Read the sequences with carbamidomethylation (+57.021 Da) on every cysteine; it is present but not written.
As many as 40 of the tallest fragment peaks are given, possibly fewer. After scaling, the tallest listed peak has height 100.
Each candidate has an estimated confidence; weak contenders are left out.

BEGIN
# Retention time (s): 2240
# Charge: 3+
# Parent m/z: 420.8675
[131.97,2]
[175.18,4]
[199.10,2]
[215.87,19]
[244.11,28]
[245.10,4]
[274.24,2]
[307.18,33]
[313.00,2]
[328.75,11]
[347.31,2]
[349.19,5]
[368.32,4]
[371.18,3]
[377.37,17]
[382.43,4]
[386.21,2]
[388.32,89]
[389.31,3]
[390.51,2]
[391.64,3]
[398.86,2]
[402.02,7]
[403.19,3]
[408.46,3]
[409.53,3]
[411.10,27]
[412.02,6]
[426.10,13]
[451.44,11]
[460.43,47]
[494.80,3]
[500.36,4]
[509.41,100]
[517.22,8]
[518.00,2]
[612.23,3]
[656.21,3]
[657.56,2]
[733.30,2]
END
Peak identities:
- 509.41: y8++
- 388.32: precursor-H3PO4+++
- 460.43: y8-H3PO4++
- 307.18: y8-H3PO4+++
- 244.11: b2+
- 411.10: b3+
- 215.87: y3++
- 377.37: y6++
- 426.10: y7++
- 328.75: y5++
- 412.02: b3+ M+1
- 175.18: y1+
- 494.80: b9-H3PO4++
- 733.30: b7-H3PO4+
Top hit: GWS[+79.9663]PPPEVRR
Probability correct: 99%
Competing matches: none close
PTMs: phosphorylation on S3
Formula: C53H82N17O17P
Theoretical neutral mass: 1259.5812 Da
Error: -0.4 ppm
Matched intensity: 82%
Bond coverage: 6 of 9
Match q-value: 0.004
Measured neutral mass: 1259.581 Da
Stretches of unproven order: G1-W2, P6-E7, V8-R9

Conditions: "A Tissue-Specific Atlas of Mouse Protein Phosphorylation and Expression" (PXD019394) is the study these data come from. This one is from Mus musculus. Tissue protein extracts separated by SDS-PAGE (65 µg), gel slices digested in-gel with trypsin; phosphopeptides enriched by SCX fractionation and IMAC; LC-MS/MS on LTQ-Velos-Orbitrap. Peptides were produced with trypsin as the protease. Fragmentation type: CID. Fragment m/z values are accurate only to about 0.5.